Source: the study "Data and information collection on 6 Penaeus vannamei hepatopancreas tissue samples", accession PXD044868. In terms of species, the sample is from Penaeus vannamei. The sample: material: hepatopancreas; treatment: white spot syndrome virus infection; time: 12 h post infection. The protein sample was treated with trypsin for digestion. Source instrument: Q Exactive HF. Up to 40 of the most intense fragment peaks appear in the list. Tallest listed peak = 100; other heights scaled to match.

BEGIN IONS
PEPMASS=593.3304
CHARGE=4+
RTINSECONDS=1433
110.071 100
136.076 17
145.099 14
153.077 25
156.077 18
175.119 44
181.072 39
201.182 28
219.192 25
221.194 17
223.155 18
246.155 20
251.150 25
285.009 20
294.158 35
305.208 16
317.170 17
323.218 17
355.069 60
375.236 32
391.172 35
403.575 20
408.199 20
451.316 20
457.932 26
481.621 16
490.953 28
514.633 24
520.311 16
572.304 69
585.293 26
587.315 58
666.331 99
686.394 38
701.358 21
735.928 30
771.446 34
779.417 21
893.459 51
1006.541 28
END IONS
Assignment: (itraq8)-K(itraq8)ARDEYVAQNPDSIR
Estimated confidence: high, 99%
Modified residues: an iTRAQ 8-plex tag on the N-terminus and an iTRAQ 8-plex tag on K1 | Chemical formula: C88[13C]14H168N30[15N]2O32 | Monoisotopic mass: 2369.2913 Da | Bonds covered: 8 of 14 | From protein: Lectin, mannose-binding, 1 (C7M84_019072, A0A423SFQ4) | Location: 279-293 | Species: Penaeus vannamei | Precursor neutral mass: 2369.292 Da
Assigned peaks: Y immonium = 136.076, y1 = 175.119, y5^2 = 294.158, y3 = 375.236, b5^3 = 403.575, b6^3 = 457.932, b7^3 = 490.953, b8^3 = 514.633, y5 = 587.315, b6^2 = 686.394, y6 = 701.358, b7^2 = 735.928, b8^2 = 771.446